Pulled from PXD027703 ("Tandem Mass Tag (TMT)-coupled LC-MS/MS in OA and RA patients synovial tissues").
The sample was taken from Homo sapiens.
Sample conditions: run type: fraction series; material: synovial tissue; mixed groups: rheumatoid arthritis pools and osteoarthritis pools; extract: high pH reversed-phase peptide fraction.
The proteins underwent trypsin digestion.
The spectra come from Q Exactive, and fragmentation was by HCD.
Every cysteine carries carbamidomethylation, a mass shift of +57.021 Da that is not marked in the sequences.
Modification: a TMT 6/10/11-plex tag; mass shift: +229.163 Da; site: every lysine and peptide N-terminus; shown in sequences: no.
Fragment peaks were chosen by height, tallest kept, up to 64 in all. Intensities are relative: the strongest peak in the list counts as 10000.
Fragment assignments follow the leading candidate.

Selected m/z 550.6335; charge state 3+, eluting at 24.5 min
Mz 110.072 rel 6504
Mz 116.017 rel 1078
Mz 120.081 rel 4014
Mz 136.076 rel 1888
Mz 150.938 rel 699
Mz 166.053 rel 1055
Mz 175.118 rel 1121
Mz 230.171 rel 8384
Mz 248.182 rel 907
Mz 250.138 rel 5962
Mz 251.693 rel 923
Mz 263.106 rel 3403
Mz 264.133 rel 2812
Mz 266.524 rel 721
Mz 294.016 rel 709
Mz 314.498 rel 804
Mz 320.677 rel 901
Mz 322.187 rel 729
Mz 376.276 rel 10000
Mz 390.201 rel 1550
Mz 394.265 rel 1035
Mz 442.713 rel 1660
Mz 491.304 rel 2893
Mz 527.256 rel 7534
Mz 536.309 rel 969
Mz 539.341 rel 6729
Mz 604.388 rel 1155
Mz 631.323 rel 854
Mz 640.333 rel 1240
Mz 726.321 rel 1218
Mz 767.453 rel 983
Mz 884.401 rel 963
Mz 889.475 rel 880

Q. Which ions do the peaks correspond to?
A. 110.07 immonium H; 136.08 immonium Y; 230.17 tag ion; 264.13 b2²⁺; 320.68 b3²⁺; 376.28 y1; 390.20 b1; 442.71 b5²⁺; 527.26 b2; 539.34 y2; 640.33 b3; 884.40 b5

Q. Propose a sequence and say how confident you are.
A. CHLEDNLYK, probability 90%